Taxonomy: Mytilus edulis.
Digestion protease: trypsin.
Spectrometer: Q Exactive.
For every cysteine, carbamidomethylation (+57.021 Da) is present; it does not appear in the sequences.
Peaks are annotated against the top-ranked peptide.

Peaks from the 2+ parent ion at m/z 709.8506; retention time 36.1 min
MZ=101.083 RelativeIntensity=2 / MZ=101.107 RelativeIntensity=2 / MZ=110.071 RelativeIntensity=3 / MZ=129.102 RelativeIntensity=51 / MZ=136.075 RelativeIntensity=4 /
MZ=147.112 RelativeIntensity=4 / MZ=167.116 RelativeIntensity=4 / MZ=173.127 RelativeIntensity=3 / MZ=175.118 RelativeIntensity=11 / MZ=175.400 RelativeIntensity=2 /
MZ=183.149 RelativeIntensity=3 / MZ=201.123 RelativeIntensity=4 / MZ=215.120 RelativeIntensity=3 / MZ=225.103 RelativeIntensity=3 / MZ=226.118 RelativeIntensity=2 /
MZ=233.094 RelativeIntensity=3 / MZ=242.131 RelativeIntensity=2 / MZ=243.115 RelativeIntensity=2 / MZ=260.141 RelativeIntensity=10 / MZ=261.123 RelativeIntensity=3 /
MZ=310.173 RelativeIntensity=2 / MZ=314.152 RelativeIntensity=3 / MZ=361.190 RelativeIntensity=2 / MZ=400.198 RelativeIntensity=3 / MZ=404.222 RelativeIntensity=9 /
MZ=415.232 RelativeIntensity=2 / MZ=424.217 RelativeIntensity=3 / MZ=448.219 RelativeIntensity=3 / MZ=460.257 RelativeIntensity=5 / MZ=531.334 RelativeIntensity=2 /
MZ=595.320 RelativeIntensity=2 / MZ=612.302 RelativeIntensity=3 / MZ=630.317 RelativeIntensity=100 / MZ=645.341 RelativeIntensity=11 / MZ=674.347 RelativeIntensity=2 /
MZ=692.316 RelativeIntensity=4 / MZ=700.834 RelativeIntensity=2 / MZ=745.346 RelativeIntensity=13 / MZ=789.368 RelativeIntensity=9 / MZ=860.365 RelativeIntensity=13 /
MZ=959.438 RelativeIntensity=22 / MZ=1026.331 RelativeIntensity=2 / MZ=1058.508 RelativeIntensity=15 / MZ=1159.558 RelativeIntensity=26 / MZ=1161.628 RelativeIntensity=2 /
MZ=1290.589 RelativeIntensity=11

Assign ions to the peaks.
{"175.118": "y1", "404.222": "y3", "630.317": "y5", "745.346": "y6", "860.365": "y7", "959.438": "y8", "1058.508": "y9", "1159.558": "y10", "1290.589": "y11", "260.141": "b2", "361.190": "b3", "460.257": "b4", "674.347": "b6", "789.368": "b7", "612.302": "y5-18", "242.131": "b2-18", "243.115": "b2-17", "101.107": "a1", "700.834": "precursor-18^2", "173.127": "TV-28 internal", "201.123": "TV internal", "233.094": "MT internal"}

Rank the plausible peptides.
KMTVVDDPETQR [99%]

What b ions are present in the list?
b2, b3, b4, b6 and b7.

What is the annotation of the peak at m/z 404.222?
m/z 404.222: y3, the last 3 residues (TQR), charge 1+.

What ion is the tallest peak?
m/z 630.317 is assigned as y5, that is, the last 5 residues (PETQR), charge 1+.

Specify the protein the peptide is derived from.
LIM and SH3 domain protein Lasp,LIM zinc-binding domain-containing Nebulette,LIM and SH3 domain protein 1 (MEDL_34503, A0A8S3SQT2), residues 97 to 108.